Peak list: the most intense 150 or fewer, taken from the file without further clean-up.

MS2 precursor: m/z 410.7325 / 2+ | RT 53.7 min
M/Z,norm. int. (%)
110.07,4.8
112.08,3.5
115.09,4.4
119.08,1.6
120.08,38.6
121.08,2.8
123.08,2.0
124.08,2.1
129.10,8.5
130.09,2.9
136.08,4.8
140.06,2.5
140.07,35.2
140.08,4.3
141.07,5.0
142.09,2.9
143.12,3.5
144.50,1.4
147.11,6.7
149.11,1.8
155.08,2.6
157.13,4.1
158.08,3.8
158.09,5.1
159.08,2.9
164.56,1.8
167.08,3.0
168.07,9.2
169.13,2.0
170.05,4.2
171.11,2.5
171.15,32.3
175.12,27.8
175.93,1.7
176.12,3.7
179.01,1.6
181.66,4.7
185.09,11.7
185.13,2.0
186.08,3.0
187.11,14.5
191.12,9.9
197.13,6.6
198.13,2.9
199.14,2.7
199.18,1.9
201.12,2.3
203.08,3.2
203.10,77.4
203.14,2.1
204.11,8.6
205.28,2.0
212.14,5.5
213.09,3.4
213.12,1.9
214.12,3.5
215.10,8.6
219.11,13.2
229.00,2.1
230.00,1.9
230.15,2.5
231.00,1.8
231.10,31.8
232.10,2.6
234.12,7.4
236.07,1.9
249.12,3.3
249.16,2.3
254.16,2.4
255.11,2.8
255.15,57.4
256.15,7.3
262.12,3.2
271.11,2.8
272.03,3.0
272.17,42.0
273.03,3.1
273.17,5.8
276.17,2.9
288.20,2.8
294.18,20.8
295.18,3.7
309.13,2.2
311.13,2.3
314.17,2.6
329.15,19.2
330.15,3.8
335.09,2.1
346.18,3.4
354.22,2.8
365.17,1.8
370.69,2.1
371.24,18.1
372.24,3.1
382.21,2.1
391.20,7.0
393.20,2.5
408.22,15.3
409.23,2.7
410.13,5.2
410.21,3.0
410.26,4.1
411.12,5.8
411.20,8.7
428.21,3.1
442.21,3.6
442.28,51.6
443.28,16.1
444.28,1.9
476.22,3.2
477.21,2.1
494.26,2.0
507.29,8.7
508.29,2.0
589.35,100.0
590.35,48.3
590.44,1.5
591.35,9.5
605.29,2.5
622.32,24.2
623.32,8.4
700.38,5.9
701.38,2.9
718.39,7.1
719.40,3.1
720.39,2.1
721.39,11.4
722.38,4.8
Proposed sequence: VVDVNFK (99%)
Modifications: none; Chemical formula: C38H61N9O11; Backbone bonds with an ion: 6 of 6; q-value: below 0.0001; From protein: Probable short-chain type dehydrogenase/reductase (Rv1882c, O07749); Protein positions: 105-111; Organism: Mycobacterium tuberculosis; Observed mass: 819.450 Da
Assigned peaks: 147.11 y1 +K, 294.18 y2 +F, 408.22 y3 +N, 507.29 y4 +V, 622.32 y5 +D, 721.39 y6 +V, 199.14 b2 +VV, 314.17 b3 +D, 129.10 y1-H2O, 130.09 y1-NH3, 276.17 y2-H2O, 391.20 y3-NH3, 605.29 y5-NH3, 171.15 a2, 120.08 immonium F, 121.08 immonium F M+1, 295.18 y2 M+1, 409.23 y3 M+1, 623.32 y5 M+1, 722.38 y6 M+1
Likely co-fragmented peptide: TEFAVPR (2+, m/z 410.22): 175.12 y1, 231.10 b2, 272.17 y2, 371.24 y3, 442.28 y4, 589.35 y5, 718.39 y6

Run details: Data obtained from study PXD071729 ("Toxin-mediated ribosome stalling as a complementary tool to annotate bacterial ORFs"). The sample originates from Mycobacterium tuberculosis H37Rv. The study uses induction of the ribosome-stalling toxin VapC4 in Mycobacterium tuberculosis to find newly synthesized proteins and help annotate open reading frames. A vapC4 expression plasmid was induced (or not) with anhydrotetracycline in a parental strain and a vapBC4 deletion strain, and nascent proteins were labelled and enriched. Proteins were digested with trypsin. Instrument for these spectra: Orbitrap Eclipse.